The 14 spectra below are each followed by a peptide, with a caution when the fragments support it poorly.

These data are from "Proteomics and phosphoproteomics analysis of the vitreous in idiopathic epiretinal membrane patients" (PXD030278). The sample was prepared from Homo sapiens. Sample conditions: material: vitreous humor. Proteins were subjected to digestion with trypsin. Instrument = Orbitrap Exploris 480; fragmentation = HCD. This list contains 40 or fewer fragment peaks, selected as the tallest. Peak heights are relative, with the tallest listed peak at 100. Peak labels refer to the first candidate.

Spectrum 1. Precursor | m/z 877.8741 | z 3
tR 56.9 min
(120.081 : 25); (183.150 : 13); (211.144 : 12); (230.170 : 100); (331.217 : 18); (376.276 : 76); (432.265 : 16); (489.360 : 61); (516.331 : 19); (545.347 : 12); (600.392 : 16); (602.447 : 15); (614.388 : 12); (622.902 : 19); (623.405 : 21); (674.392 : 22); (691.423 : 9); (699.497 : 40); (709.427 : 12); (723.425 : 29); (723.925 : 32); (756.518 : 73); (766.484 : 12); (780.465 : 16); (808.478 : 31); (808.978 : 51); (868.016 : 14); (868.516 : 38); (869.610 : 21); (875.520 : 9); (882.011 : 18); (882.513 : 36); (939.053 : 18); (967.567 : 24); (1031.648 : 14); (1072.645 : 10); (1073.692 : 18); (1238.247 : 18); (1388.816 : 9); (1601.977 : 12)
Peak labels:
376.276	y1
489.360	y2
602.447	y3
699.497	y4
756.518	y5
869.610	y6
1073.692	y8
331.217	b1
432.265	b2
545.347	b3
674.392	b4
1031.648	b5
516.331	b5²⁺
614.388	b7²⁺
723.425	b8²⁺
808.478	b10²⁺
882.011	b11²⁺
183.150	internal PI-CO
211.144	internal PI
600.392	internal IEK(tmt)
120.081	Imm-F
230.170	intact tag
723.925	b8²⁺ isotope
808.978	b10²⁺ isotope
882.513	b11²⁺ isotope
Best match: (tmt)-TTIEK(tmt)PVW(diox)LGFLGPIIK(tmt) (0.90)
Organism: Homo sapiens | Observed mass: 2630.600 Da

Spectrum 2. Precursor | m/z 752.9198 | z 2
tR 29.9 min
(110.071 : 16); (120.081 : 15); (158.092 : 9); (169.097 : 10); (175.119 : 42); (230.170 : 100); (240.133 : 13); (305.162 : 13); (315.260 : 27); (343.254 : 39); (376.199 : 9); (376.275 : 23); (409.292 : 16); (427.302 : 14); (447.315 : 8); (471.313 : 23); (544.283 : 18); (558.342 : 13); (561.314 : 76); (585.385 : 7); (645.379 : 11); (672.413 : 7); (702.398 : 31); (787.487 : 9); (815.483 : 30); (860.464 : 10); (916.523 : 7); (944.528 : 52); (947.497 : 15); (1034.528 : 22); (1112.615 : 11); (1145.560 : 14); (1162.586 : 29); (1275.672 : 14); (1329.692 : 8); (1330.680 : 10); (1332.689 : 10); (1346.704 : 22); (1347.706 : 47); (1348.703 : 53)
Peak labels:
175.119	y1
561.314	y5
860.464	y8
947.497	y9
1034.528	y10
1162.586	y11
343.254	b1
471.313	b2
558.342	b3
645.379	b4
702.398	b5
815.483	b6
944.528	b7
1112.615	b9
158.092	y1-NH3
305.162	y2-NH3
376.199	y3-NH3
544.283	y5-NH3
1145.560	y11-NH3
315.260	a1
787.487	a6
169.097	internal PA
240.133	internal PAA
120.081	Imm-F
230.170	intact tag
Best match: (tmt)-LQSSGIQ(deam)PAAFR (0.99)
Organism: Homo sapiens | Observed mass: 1503.825 Da

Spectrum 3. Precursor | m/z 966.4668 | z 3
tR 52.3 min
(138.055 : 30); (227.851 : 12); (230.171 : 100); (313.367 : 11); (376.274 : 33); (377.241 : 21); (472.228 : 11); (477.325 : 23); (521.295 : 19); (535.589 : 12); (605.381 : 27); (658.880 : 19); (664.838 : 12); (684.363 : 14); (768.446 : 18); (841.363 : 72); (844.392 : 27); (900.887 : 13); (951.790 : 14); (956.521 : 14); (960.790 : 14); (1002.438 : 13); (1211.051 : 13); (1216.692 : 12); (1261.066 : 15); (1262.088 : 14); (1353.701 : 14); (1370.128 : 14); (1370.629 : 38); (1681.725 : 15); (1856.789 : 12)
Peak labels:
376.274	y1
477.325	y2
605.381	y3
768.446	y4
956.521	y6
1216.692	y8
1353.701	y9
1261.066	y20²⁺
377.241	b1
521.295	b3
684.363	b4
844.392	b5
1681.725	b13
960.790	parent-NH3³⁺
230.171	intact tag
Best match: (tmt)-FGSYC(cam)PTTC(cam)GIADFLSTYQTK(tmt), carrying a sodium ion in place of a proton (+21.982 Da) at an undetermined site (0.90)
Organism: Homo sapiens | Observed mass: 2896.379 Da

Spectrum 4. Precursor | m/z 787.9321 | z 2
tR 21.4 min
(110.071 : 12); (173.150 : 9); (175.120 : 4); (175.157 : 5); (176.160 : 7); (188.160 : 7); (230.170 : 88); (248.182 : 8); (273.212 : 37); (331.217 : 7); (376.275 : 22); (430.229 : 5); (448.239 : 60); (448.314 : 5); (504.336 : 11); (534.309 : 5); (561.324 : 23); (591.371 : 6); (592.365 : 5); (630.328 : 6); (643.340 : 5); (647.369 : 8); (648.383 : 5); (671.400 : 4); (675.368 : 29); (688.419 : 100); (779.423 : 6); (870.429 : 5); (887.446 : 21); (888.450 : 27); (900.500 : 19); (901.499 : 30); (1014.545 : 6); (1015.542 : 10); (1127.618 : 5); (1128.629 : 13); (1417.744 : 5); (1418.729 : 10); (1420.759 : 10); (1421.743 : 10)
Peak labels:
175.120	y1
900.500	y7
1014.545	y8
1127.618	y9
448.239	b1
561.324	b2
675.368	b3
647.369	a3
779.423	parent-NH3²⁺
230.170	intact tag
Best match: (tmt)-W(diox)INLDNNRIR (0.30)
Observed mass: 1573.850 Da

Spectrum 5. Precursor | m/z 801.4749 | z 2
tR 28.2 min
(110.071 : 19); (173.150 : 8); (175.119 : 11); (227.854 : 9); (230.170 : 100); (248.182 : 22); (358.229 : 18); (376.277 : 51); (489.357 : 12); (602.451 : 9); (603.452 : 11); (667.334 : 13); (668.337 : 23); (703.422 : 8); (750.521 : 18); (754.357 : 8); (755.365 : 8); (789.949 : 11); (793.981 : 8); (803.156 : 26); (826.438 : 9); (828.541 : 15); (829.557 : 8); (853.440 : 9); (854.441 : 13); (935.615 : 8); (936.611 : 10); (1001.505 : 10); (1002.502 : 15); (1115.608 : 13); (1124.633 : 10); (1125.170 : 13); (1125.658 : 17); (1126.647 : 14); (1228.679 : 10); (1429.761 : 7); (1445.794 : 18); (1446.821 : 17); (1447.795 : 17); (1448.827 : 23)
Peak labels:
376.277	y1
489.357	y2
602.451	y3
935.615	y6
358.229	b1
667.334	b4
754.357	b5
853.440	b6
110.071	Imm-H
230.170	intact tag
Best match: (tmt)-QGHN(deam)SVFLIK(tmt) (0.98)
Organism: Homo sapiens | Observed mass: 1600.935 Da

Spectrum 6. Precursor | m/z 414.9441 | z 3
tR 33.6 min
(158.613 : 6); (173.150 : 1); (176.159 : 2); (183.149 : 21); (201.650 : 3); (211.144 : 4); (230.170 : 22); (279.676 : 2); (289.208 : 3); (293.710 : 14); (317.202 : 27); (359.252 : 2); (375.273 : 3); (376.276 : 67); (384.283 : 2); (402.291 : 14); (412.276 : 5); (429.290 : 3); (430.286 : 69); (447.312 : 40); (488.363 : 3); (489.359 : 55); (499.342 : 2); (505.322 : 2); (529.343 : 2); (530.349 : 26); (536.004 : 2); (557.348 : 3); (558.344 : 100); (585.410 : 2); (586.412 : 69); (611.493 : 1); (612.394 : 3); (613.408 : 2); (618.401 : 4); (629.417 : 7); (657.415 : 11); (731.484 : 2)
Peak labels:
376.276	y1
489.359	y2
586.412	y3
293.710	y3²⁺
317.202	b1
430.286	b2
558.344	b3
657.415	b4
359.252	y1-NH3
412.276	b2-H2O
289.208	a1
402.291	a2
530.349	a3
629.417	a4
183.149	internal PL-CO
211.144	internal PL
230.170	intact tag
Best match: (tmt)-SLQVPLK(tmt) (0.99)
Observed mass: 1241.810 Da | Cleavage: one end was not made by the enzyme

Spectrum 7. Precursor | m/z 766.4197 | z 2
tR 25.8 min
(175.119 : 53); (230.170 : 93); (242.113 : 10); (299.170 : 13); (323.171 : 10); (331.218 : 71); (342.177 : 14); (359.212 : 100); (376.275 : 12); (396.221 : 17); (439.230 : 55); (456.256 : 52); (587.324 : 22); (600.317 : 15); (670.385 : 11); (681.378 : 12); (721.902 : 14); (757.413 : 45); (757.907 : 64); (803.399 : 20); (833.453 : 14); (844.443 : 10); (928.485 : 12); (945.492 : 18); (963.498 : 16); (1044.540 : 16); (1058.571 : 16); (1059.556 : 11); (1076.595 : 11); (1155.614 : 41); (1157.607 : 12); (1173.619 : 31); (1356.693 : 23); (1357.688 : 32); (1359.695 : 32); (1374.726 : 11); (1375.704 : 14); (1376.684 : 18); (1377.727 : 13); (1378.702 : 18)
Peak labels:
175.119	y1
456.256	y4
670.385	y6
833.453	y7
587.324	y10²⁺
359.212	b1
600.317	b3
963.498	b6
1076.595	b7
1173.619	b8
342.177	y3-NH3
439.230	y4-NH3
681.378	b4-H2O
844.443	b5-H2O
945.492	b6-H2O
1058.571	b7-H2O
1059.556	b7-NH3
1155.614	b8-H2O
331.218	a1
757.413	parent-H2O²⁺
757.907	parent-NH3²⁺
242.113	internal P(ox)Q
230.170	intact tag
Best match: (tmt)-EP(ox)QVYTLPPSR (0.75)
Observed mass: 1530.825 Da

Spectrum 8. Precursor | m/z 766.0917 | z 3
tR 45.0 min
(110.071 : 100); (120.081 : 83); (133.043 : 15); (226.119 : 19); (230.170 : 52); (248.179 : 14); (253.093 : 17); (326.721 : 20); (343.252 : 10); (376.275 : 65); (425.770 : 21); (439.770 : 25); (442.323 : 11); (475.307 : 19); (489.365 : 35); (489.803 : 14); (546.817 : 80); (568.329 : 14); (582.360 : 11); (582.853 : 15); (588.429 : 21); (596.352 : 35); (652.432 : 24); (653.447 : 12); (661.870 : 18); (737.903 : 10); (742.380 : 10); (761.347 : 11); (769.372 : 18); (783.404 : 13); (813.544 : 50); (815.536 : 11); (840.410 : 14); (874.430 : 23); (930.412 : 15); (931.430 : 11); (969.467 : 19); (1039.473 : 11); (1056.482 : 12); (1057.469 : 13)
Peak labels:
376.275	y1
489.365	y2
588.429	y3
813.544	y5
769.372	b4
840.410	b5
969.467	b6
1056.482	b7
230.170	intact tag
Best match: (tmt)-YSAW(diox)AESVTNLPQVIK(tmt) (0.85)
Organism: Homo sapiens | Observed mass: 2295.253 Da

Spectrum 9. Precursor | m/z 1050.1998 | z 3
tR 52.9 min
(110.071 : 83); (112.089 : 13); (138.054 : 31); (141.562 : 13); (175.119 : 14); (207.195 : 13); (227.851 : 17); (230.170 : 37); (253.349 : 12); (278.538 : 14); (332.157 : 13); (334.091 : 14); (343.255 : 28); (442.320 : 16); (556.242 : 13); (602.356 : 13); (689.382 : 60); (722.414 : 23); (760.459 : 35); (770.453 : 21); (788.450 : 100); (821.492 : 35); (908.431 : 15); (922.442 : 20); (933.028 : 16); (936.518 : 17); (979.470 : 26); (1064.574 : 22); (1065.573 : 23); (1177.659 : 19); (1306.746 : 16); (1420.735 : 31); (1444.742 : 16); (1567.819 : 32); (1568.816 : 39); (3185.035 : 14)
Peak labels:
175.119	y1
722.414	y6
821.492	y7
936.518	y8
1064.574	y9
1177.659	y10
1420.735	y12
1567.819	y13
343.255	b1
442.320	b2
602.356	b3
689.382	b4
788.450	b5
332.157	y3-NH3
770.453	b5-H2O
760.459	a5
110.071	Imm-H
230.170	intact tag
1065.573	y9 isotope
1568.816	y13 isotope
Best match: (tmt)-LVC(cam)SVPGVEGDTHFDQLQDVFLLSSR at M+1 (0.75); or (tmt)-LVC(cam)SVPGVEGDTHFDQ(deam)LQDVFLLSSR (0.10)
Organism: Homo sapiens | Observed mass: 3147.578 Da (M+1 peak)

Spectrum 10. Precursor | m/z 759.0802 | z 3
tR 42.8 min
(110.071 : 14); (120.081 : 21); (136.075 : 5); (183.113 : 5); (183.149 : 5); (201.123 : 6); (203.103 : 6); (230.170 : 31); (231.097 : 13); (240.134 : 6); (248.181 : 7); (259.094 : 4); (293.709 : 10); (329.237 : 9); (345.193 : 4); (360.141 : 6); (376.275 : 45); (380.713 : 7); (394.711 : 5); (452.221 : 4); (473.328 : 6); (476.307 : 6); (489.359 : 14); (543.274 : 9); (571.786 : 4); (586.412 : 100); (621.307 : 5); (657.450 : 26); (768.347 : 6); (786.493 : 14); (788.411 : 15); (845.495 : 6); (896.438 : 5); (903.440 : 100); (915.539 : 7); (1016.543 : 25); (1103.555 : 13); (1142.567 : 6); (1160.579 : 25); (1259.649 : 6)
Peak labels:
376.275	y1
489.359	y2
586.412	y3
293.709	y3²⁺
657.450	y4
786.493	y5
915.539	y6
329.237	b1
476.307	b2
788.411	b6
903.440	b7
1103.555	b9
1160.579	b10
1259.649	b11
1142.567	b10-H2O
183.113	internal LS-H2O
201.123	internal LS
203.103	internal TE-CO
231.097	internal TE
259.094	internal EE
360.141	internal TEE
120.081	Imm-F
230.170	intact tag
Best match: (tmt)-VFSN(-nh3)GADLSGVTEEAPLK(tmt) (0.70)
Observed mass: 2274.219 Da

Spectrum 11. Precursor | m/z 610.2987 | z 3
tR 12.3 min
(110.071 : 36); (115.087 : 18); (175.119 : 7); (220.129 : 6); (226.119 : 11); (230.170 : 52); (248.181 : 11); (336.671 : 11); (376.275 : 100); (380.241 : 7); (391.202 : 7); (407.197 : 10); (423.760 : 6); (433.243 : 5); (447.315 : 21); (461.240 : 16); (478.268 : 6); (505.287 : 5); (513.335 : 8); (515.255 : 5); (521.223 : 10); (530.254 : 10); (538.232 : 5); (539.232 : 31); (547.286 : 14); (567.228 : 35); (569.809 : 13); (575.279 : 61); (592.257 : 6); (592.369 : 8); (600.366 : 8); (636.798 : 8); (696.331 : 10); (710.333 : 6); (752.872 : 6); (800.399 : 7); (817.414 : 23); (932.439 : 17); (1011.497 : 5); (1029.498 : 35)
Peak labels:
175.119	y1
817.414	y8
932.439	y9
1029.498	y10
515.255	y10²⁺
461.240	b2
575.279	b3
800.399	b5
1011.497	y10-H2O
433.243	a2
547.286	a3
230.170	intact tag
Best match: (tmt)-AC(cam)NPQPN(deam)GENAISAR (0.85)
Organism: Homo sapiens | Observed mass: 1827.874 Da

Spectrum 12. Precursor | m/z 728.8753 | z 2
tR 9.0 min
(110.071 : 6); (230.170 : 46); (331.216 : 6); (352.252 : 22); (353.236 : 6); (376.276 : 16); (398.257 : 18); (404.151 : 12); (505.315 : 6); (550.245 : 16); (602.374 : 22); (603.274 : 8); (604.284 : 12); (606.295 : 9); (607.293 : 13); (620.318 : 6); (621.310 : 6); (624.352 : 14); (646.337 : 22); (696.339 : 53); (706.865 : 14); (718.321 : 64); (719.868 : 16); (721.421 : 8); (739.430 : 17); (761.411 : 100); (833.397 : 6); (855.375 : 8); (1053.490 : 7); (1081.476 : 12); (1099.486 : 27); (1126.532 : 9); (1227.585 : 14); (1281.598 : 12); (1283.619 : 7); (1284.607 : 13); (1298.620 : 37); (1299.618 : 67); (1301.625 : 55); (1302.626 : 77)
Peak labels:
376.276	y1
505.315	y2
602.374	y3
739.430	y4
1126.532	y7
331.216	b1
718.321	b4
855.375	b5
1081.476	b7
721.421	y4-H2O
719.868	parent-H2O²⁺
110.071	Imm-H
230.170	intact tag
Best match: (tmt)-TYSDHPEK(tmt) and a sodium ion in place of a proton (+21.982 Da), position not fixed by the fragments (0.90)
Organism: Homo sapiens | Observed mass: 1455.736 Da

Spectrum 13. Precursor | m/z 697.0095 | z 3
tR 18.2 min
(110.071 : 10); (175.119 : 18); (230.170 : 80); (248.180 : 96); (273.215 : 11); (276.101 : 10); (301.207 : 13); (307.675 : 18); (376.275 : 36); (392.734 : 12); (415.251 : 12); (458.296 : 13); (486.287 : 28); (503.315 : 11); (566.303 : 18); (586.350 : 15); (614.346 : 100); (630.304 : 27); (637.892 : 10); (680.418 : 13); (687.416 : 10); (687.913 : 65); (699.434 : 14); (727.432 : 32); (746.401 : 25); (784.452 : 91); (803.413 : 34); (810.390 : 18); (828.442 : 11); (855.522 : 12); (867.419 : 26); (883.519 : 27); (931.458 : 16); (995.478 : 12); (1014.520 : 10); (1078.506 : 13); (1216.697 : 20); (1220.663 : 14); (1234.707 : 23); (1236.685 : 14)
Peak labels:
175.119	y1
630.304	y6
301.207	b1
415.251	b3
486.287	b4
614.346	b5
727.432	b6
784.452	b7
883.519	b8
566.303	y6-CH4SO
810.390	y8-CH4SO
867.419	y9-CH4SO
995.478	y10-CH4SO
273.215	a1
458.296	a4
586.350	a5
699.434	a6
855.522	a8
230.170	intact tag
Best match: (tmt)-AGGAQLGVM(ox)QGPM(ox)GPM(ox)GPR (0.40); or (tmt)-AGGAQLGVM(ox)QGP(ox)MGPM(ox)GPR (0.05); or (tmt)-AGGAQLGVMQGP(ox)M(ox)GPM(ox)GPR (0.05); or (tmt)-AGGAQLGVM(ox)QGPM(ox)GP(ox)MGPR (0.05)
Observed mass: 2088.007 Da

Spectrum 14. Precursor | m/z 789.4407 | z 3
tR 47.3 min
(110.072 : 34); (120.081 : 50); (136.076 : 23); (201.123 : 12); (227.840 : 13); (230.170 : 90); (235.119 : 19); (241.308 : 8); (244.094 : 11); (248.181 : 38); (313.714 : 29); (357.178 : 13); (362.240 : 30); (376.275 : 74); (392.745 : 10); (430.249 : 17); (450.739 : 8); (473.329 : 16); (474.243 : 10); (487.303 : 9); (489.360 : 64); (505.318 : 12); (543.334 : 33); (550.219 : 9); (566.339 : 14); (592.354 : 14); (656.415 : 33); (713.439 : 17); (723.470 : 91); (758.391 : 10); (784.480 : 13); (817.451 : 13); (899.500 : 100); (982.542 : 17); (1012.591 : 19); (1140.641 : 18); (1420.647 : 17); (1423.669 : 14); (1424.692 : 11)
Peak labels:
376.275	y1
489.360	y2
313.714	y3²⁺
723.470	y4
362.240	y4²⁺
982.542	y7
430.249	b2
543.334	b3
656.415	b4
713.439	b5
784.480	b6
899.500	b7
1012.591	b8
1140.641	b9
201.123	internal LS
235.119	internal PH
244.094	internal GAD
357.178	internal DLQ
110.072	Imm-H
230.170	intact tag
Best match: (tmt)-AEILGADLQMLSGDPHLK(tmt) (0.99)
Organism: Homo sapiens | Observed mass: 2365.300 Da | Cleavage: one end was not made by the enzyme